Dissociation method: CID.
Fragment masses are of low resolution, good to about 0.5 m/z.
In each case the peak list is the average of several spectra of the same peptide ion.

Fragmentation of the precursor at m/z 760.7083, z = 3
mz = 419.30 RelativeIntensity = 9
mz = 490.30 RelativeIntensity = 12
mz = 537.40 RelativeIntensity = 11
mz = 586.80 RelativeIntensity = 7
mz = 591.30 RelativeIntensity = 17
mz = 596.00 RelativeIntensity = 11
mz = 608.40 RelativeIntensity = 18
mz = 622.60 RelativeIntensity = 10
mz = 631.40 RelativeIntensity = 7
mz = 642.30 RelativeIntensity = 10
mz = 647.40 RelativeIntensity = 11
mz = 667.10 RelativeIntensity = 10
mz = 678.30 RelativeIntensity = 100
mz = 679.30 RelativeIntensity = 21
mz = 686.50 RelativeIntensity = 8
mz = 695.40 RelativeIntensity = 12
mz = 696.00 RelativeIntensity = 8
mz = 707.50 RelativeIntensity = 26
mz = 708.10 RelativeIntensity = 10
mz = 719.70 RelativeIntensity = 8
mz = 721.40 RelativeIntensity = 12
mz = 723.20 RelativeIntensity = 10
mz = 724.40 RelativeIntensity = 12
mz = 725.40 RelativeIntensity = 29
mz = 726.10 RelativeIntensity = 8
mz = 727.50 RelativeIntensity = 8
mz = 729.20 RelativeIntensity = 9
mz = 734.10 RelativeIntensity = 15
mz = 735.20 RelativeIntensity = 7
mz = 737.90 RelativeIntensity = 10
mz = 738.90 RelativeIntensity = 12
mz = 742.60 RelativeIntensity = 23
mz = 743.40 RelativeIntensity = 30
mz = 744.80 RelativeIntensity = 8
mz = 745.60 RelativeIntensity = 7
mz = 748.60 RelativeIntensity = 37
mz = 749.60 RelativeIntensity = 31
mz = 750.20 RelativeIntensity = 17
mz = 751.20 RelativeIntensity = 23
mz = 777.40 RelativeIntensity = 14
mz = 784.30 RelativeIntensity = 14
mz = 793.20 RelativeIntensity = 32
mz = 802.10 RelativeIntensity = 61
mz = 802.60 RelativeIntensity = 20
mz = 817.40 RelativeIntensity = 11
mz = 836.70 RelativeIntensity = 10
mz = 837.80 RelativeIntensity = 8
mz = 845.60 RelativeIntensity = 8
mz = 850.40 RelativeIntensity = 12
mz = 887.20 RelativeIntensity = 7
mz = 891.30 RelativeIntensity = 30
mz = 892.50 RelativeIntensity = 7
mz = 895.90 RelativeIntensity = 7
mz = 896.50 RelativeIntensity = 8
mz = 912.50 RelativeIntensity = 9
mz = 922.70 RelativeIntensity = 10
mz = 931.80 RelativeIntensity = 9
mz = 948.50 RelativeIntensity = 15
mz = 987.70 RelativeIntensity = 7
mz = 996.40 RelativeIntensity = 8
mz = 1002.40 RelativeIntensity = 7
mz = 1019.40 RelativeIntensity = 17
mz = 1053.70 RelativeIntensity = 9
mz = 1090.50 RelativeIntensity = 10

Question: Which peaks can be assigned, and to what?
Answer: 678.30 y6, 802.10 b15^2+, 793.20 b15-H2O^2+, 743.40 b14-H2O^2+, 891.30 y8 or y17^2+, 679.30 y6 13C, 1019.40 y9, 591.30 y5, 948.50 b8, 777.40 y7, 490.30 y4, 695.40 b13^2+, 647.40 b5, 817.40 y16^2+ or b7-H2O, 596.00 b11^2+, 667.10 y13^2+, 1090.50 y10, 419.30 y3, 1053.70 b20^2+, 686.50 b13-H2O^2+, 845.60 b16^2+, 895.90 b17^2+, 1002.40 y9-NH3, 631.40 b12^2+, 586.80 b11-H2O^2+

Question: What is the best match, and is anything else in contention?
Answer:
  KEELFTSIGNAAQNVSTAEDR: 99%

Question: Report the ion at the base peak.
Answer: Assignment for m/z 678.30: y6, i.e. the last 6 residues (STAEDR), charge 1+.

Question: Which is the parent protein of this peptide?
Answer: Zinc finger chaperone zpr1 (zpr1, O13724), residues 6 to 26.